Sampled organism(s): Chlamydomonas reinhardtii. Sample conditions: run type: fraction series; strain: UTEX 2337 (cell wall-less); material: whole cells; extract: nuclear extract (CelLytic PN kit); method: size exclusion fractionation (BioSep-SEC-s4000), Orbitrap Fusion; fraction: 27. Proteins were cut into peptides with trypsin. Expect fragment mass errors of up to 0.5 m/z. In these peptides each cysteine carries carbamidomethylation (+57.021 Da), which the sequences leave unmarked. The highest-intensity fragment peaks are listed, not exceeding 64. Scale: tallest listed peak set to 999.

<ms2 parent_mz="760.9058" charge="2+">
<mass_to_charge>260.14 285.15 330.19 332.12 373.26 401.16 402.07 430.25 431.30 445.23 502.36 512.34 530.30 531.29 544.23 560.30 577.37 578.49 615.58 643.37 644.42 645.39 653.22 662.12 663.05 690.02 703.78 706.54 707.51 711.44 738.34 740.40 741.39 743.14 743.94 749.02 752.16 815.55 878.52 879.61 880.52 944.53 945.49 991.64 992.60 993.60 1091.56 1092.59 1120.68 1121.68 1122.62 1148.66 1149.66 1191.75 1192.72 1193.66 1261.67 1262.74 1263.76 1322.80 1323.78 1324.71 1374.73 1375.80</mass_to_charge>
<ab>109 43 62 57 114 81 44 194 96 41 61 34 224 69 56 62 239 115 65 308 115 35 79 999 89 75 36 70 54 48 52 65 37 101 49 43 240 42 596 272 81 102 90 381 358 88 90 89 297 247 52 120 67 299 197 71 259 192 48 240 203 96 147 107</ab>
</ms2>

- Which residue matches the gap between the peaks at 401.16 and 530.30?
  With a residue mass of 129.04, glutamate (E) matches the gap of 129.14.

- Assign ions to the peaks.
  260.14 (y2), 430.25 (y4), 577.37 (y5), 706.54 (y6), 878.52 (y8), 991.64 (y9), 1120.68 (y10), 1191.75 (y11), 1322.80 (y12), 662.12 (y12²⁺), 711.44 (y13²⁺), 330.19 (b3), 401.16 (b4), 530.30 (b5), 643.37 (b6), 815.55 (b8), 944.53 (b9), 1091.56 (b10), 1148.66 (b11), 1261.67 (b12), 1374.73 (b13), 560.30 (y5-NH3), 512.34 (b5-H2O), 740.40 (b7-H2O), 502.36 (a5), 615.58 (a6), 373.26 (y3 or a4), 752.16 (p-H2O²⁺), 531.29 (b5 13C), 578.49 (y5 13C), 644.42 (b6 13C), 741.39 (b7-H2O 13C), 879.61 (y8 13C), 1121.68 (y10 13C), 1149.66 (b11 13C), 1192.72 (y11 13C), 1262.74 (b12 13C), 1323.78 (y12 13C), 1375.80 (b13 13C)

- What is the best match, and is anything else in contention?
  VVMAELDGEFGILK
Confidence in the match: high

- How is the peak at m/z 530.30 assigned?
  Peak m/z 530.30 -> b5: the first 5 residues (VVMAE), charge 1+.

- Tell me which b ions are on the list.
  b3, b4, b5, b6, b8, b9, b10, b11, b12 and b13.

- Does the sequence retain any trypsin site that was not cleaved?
  No missed sites.

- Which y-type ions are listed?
  y2, y4, y5, y6, y8, y9, y10, y11, y12 and y13.